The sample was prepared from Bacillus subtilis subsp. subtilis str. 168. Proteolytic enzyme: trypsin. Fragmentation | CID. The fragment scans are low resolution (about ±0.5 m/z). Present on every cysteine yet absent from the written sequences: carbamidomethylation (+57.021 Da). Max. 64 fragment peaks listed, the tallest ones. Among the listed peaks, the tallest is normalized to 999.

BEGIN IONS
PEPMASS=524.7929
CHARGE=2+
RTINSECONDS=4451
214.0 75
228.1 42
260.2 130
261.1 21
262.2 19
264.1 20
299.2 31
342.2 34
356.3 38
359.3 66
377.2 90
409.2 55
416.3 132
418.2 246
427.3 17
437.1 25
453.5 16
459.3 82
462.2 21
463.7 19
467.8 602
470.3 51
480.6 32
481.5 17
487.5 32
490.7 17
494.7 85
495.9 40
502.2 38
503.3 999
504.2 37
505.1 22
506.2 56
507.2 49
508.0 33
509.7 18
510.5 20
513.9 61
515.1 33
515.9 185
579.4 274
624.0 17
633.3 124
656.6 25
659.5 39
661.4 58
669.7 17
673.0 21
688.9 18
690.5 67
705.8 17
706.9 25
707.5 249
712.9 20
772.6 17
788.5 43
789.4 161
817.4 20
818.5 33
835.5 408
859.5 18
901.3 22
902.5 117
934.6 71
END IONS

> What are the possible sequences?
#1 [+43.0058]-AVQQYGVLK: 0.85

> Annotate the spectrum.
467.8 is y8++, 835.5 is y7+, 579.4 is y5+, 707.5 is y6+, 418.2 is y7++, 515.9 is precursor-H2O++, 789.4 is b7+, 416.3 is y4+, 260.2 is y2+, 633.3 is b5+, 902.5 is b8+, 934.6 is y8+, 359.3 is y3+, 470.3 is b4+, 342.2 is b3+, 818.5 is y7-NH3+, 817.4 is y7-H2O+